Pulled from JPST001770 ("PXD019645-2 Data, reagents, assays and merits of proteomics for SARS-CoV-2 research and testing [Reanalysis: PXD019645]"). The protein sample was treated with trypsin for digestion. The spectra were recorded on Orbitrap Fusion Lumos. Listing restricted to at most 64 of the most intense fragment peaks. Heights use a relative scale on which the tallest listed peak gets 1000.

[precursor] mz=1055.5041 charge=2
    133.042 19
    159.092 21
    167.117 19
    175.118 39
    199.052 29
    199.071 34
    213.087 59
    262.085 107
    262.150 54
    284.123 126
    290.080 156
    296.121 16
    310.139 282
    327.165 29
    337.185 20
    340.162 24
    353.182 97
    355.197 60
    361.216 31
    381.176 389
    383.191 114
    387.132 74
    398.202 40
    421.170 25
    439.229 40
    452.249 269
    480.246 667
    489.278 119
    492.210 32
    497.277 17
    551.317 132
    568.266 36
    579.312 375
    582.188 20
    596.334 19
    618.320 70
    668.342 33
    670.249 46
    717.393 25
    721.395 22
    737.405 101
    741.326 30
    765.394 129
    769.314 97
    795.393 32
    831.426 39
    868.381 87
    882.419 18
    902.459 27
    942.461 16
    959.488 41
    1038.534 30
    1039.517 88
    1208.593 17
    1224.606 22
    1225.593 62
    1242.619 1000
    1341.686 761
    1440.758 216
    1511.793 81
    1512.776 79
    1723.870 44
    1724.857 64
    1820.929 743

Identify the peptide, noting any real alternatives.
C[Carbamidomethyl]EPPDAVVWPQNVEQVSR
Estimated probability: 99%

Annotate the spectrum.
* 175.12 = y1 +R
* 262.15 = y2 +S
* 361.22 = y3 +V
* 489.28 = y4 +Q
* 618.32 = y5 +E
* 717.39 = y6 +V
* 831.43 = y7 +N
* 959.49 = y8 +Q
* 1242.62 = y10 +WP
* 1341.69 = y11 +V
* 1440.76 = y12 +V
* 1511.79 = y13 +A
* 1723.87 = y15 +PD
* 1820.93 = y16 +P
* 290.08 = b2 +C[Carbamidomethyl]E
* 387.13 = b3 +P
* 670.25 = b6 +PDA
* 769.31 = b7 +V
* 868.38 = b8 +V
* 942.46 = y8-NH3
* 1038.53 = y9-H2O
* 1039.52 = y9-NH3
* 1224.61 = y10-H2O
* 1225.59 = y10-NH3
* 902.46 = y16-NH3²⁺
* 133.04 = a1
* 262.09 = a2
* 741.33 = a7
* 213.09 = internal PD
* 284.12 = internal PDA
* 310.14 = internal PPD
* 340.16 = internal PQN
* 381.18 = internal PPDA
* 383.19 = internal PDAV
* 439.23 = internal PQNV
* 480.25 = internal PPDAV
* 579.31 = internal PPDAVV
* 668.34 = internal PDAVVW
* 159.09 = immonium W

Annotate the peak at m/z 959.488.
The peak at m/z 959.488 comes from y8, that is, the last 8 residues (QNVEQVSR), charge 1+.

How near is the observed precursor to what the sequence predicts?
Against the calculated m/z of 1055.5047, the error is -0.6 ppm.